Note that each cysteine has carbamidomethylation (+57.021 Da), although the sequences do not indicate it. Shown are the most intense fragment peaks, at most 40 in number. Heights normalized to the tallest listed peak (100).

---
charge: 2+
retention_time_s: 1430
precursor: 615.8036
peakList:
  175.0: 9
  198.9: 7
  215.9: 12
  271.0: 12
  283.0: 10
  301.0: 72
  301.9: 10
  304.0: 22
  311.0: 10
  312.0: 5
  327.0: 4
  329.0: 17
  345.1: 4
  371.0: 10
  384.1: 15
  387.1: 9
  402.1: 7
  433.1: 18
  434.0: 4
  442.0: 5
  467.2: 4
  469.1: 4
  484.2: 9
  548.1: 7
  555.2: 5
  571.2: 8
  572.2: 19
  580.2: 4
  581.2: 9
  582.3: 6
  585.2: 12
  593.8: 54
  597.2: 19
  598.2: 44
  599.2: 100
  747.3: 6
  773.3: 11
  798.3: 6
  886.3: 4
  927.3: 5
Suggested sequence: unassigned

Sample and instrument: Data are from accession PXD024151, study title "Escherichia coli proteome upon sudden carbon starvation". The biological source of the sample is Escherichia coli. The study compares the proteome of Escherichia coli in exponential growth in LB with cells that were suddenly shifted to carbon-free M9 salts for 4 hours. Each condition has two biological replicates, analysed label-free. Sample details: material: cells. The protease here was trypsin. Setup: LTQ Orbitrap Elite, CID. Low-resolution MS/MS; allow 0.5 m/z on fragment masses.